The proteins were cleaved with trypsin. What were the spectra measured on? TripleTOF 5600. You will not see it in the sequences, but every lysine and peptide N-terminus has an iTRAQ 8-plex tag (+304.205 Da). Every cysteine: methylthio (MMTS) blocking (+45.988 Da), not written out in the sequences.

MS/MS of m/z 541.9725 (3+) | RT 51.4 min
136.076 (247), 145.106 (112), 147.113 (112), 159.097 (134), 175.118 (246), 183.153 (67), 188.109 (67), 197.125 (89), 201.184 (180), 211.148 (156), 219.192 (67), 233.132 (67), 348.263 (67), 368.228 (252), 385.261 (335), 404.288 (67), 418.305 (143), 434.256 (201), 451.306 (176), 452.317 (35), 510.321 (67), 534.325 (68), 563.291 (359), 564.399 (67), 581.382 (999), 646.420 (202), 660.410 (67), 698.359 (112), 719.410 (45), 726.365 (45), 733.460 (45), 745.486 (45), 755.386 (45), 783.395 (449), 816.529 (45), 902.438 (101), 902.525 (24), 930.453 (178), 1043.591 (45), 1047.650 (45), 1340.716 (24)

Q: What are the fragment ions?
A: [(581.38, "y5"), (783.40, "b4"), (563.29, "b2"), (385.26, "y3"), (368.23, "y3-NH3"), (136.08, "immonium Y"), (175.12, "y1"), (434.26, "b1"), (930.45, "b5"), (698.36, "a3"), (726.37, "b3"), (755.39, "a4")]

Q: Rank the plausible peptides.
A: EEYGFLPVPLR (prob. 99%)

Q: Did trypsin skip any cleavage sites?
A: Count: 0.

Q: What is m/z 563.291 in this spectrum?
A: The peak at m/z 563.291 is assigned to b2, which represents the first 2 residues (EE), charge 1+.

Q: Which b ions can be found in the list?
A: b1, b2, b3, b4 and b5.

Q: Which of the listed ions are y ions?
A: y1, y3 and y5.